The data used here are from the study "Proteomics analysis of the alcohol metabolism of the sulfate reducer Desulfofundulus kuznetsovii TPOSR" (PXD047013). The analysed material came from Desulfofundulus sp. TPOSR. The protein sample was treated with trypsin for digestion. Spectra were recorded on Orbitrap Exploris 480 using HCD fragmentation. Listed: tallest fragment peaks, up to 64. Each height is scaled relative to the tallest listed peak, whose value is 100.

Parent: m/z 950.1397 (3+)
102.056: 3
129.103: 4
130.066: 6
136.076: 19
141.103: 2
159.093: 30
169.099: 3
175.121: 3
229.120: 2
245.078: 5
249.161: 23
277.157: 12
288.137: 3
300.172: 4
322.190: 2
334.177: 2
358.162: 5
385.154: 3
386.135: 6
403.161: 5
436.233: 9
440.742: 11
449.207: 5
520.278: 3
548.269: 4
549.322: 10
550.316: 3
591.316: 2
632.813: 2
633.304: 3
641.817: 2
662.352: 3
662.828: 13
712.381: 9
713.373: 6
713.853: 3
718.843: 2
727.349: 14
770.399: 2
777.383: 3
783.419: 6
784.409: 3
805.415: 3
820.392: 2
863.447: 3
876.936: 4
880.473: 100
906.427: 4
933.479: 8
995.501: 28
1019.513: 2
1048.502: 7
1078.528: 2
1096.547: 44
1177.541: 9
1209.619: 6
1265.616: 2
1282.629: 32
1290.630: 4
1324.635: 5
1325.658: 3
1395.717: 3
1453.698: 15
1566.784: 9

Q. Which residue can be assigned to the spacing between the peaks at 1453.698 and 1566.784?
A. The two peaks differ by 113.086; this matches leucine or isoleucine (L/I), residue mass 113.084.

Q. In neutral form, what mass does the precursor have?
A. 2847.397 Da = 3 × (m/z − 1.00728).

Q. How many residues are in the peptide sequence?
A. Length: 23 residues.

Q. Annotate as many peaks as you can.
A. y7 = 880.473, b9 = 1096.547, y10 = 1282.629, immonium W = 159.093, y8 = 995.501, a2 = 249.161, immonium Y = 136.076, b12 = 1453.698, b12 2+ = 727.349, b11 2+ = 662.828, b2 = 277.157, y7 2+ = 440.742, y4 = 549.322, y5 = 712.381, b13 = 1566.784, y3 = 436.233, b8 = 933.479, b10 = 1209.619, y6 = 783.419, b4 = 449.207, int. DE = 245.078, int. WTD = 403.161, int. LDE = 358.162, b11 = 1324.635, b14 2+ = 876.936, b5 = 548.269, int. IW = 300.172, immonium E = 102.056, int. WT = 288.137, b7 = 805.415, y7-NH3 = 863.447, y1 = 175.121, int. WTD-H2O = 385.154, y11 = 1395.717, y10-NH3 2+ = 633.304, a5 = 520.278, int. PA = 169.099, y2 = 322.190, y10-NH3 = 1265.616, b9-H2O = 1078.528, y10-H2O 2+ = 632.813, b12-NH3 2+ = 718.843, int. LD = 229.120, b3 = 334.177, y10 2+ = 641.817, int. PA-CO = 141.103, y13 2+ = 820.392

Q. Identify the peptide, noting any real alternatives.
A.
1. YLGDVKEQYLDEIWTDPAYINFR: 99%

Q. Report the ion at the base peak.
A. The peak at m/z 880.473 belongs to y7, i.e. the last 7 residues (PAYINFR), charge 1+.

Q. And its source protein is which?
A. Tungsten cofactor oxidoreducase radical SAM maturase (SAMN02745219_02400, A0A1M6IQS3, Desulfofundulus thermosubterraneus), residues 332 to 354.